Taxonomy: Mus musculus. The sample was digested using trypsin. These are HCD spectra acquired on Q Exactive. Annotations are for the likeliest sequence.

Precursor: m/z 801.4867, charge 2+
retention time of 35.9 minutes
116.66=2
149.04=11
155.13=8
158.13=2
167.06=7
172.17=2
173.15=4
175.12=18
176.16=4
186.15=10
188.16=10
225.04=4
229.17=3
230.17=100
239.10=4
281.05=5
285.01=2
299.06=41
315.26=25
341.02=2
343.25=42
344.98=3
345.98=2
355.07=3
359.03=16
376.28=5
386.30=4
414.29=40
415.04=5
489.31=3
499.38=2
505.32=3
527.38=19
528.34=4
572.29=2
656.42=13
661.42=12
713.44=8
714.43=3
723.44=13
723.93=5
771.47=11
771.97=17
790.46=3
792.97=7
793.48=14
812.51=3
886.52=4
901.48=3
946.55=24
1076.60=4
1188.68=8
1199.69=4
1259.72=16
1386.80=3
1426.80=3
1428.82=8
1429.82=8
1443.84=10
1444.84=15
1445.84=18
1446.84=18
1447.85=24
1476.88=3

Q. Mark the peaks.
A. 175.12 [y1], 230.17 [cleaved tag], 315.26 [a1], 343.25 [b1], 386.30 [a2], 414.29 [b2], 499.38 [a3], 527.38 [b3], 656.42 [b4], 661.42 [y3], 713.44 [b5], 714.43 [b9++], 790.46 [y4], 792.97 [parent-NH3++], 812.51 [b6], 946.55 [y6], 1188.68 [y8], 1259.72 [y9]

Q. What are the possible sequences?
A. {"[+229.1629]-LALEGVEK[+229.1629]ER": "99%"}

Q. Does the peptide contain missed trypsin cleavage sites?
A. Missed sites: 1, after K8.

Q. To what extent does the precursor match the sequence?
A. The calculated m/z equals 801.4850; accordingly, the error equals +2.1 ppm.

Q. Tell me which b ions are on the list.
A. b1, b2, b3, b4, b5, b6 and b9.

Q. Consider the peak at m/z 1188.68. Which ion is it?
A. That's y8 at m/z 1188.68, in other words the last 8 residues (LEGVEKER), charge 1+.